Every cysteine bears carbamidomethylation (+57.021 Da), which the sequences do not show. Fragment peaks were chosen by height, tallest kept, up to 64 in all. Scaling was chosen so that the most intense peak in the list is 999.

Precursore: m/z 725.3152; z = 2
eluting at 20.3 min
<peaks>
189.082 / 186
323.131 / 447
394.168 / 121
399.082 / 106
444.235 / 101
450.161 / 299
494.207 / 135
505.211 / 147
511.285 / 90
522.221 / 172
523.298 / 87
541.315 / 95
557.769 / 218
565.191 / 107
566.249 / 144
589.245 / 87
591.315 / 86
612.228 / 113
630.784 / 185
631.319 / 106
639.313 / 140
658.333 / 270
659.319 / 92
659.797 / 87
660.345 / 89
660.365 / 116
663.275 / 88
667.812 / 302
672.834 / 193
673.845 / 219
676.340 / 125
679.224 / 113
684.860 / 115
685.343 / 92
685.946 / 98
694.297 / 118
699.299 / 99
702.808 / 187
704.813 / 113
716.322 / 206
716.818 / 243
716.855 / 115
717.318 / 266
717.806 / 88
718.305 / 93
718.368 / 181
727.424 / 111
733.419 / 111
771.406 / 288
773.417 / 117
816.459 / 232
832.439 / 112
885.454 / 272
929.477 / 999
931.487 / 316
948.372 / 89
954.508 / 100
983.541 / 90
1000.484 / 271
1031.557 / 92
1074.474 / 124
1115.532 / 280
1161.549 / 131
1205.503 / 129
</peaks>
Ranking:
#1 DGYNN[Deamidated]NIHCLTK - good
Modified residues: deamidation on N5 | Chemical formula: C60H92N18O22S | Calculated mass: 1448.6354 Da | Error: -13.5 ppm | Intensity explained: 30% | Backbone bonds with an ion: 7 of 11 | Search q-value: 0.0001 | Source protein: Nck-associated protein 1-like (NCKAP1L, P55160) | Position in protein: 1024-1035 | Organism: Homo sapiens | Measured neutral mass: 1448.616 Da | Stretches of unproven order: H8-K12
Marked peaks: b_4 (450.161), y_9++ (557.769), b_5 (565.191), y_10-NH3++ (630.784), y_10++ (639.313), y_5 (658.333), y_11++ (667.812), b_6 (679.224), parent-H2O++ (716.322), parent-NH3++ (716.818), parent-NH3++ iso1 (717.318), y_6 (771.406), y_7 (885.454), y_8 (1000.484)

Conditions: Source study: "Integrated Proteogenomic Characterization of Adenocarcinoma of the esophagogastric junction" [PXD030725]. In terms of species, the sample is from Homo sapiens. Experimental condition: material: esophagogastric junction tissue. The sample was digested using trypsin. Note that the instrument was autoflex.